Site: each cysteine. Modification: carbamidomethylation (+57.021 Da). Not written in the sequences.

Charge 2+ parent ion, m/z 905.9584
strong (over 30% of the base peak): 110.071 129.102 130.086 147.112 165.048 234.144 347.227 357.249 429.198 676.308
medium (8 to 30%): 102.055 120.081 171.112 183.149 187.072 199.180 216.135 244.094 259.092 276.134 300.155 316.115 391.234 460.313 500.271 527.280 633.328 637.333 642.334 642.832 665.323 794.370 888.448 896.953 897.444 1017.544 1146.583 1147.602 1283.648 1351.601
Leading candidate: no peptide assigned
Precursor neutral mass: 1809.902 Da

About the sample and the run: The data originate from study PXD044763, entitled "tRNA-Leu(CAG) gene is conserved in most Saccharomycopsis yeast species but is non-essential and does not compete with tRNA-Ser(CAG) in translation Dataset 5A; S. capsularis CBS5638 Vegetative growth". The biological material was derived from Saccharomycopsis capsularis. The sample: strain: CBS5638; material: cells; time: 3 days (vegetative growth); medium: YPD agar. Protease: trypsin. Peptides were fragmented with HCD and the spectra were recorded on Q Exactive.